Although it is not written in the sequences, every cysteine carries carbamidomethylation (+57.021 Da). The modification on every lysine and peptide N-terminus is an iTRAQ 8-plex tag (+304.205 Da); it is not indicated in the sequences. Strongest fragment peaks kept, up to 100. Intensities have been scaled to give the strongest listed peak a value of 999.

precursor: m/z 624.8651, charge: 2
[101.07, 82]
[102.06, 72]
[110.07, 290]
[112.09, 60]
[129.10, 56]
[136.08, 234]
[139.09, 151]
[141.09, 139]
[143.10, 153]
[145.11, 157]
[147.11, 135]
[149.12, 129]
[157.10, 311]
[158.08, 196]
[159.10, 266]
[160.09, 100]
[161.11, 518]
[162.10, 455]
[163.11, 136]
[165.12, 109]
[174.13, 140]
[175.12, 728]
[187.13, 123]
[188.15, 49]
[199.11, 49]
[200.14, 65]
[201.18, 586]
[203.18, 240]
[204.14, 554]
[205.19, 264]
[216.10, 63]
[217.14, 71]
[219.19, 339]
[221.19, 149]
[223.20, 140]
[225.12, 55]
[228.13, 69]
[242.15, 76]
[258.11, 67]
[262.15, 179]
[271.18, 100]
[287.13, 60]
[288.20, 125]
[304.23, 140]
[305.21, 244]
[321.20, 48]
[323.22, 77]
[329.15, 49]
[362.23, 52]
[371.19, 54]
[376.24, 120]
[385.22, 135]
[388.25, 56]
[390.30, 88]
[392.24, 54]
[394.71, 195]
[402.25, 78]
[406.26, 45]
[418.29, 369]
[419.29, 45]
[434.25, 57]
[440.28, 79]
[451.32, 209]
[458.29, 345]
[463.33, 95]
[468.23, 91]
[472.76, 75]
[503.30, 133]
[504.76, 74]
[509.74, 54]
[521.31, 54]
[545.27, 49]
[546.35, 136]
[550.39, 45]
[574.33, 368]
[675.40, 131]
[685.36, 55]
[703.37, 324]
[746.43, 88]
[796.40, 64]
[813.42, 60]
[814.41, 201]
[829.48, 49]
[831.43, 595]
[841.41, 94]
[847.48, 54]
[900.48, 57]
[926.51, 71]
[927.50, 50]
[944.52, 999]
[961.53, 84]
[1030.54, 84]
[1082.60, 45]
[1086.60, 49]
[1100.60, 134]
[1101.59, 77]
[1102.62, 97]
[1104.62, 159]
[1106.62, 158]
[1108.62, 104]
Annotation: y1+ at 175.12; y2+ at 288.20; y3+ at 402.25; y4+ at 503.30; y5+ at 574.33; y6+ at 703.37; y7+ at 831.43; b1+ at 418.29; b2+ at 546.35; b3+ at 675.40; b4+ at 746.43; b5+ at 847.48; b6+ at 961.53; y2-NH3+ at 271.18; y3-NH3+ at 385.22; y6-H2O+ at 685.36; y7-H2O+ at 813.42; y7-NH3+ at 814.41; b5-H2O+ at 829.48; b6-NH3+ at 944.52; a1+ at 390.30; int(ATN) at 287.13; int(QQ(deam)A) at 329.15; immonium Q at 101.07; immonium R-NH3 at 112.09
Proposed sequence: IQQ(deam)ATNIR (prob. 0.99)
Chemical formula: C46[13C]7H93N16[15N]O17
Error: +1.3 ppm
Share of listed intensity explained: 33%
Cleavages seen: 7 of 7
From protein: Large ribosomal subunit protein uL6 alpha-beta domain-containing protein (PHATRDRAFT_19025, B7FUB2)
Position in protein: 174-181
Taxon: Phaeodactylum tricornutum
Order not fixed by the main ion series: none

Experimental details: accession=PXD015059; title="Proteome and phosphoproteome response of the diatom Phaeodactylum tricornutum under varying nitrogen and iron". Source species: Phaeodactylum tricornutum. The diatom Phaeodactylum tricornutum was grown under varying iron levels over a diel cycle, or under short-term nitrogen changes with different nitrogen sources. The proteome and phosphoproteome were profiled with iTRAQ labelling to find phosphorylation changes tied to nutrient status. Conditions of this sample: material: cells. The proteins had been digested by trypsin. Instrument used: LTQ Orbitrap Velos.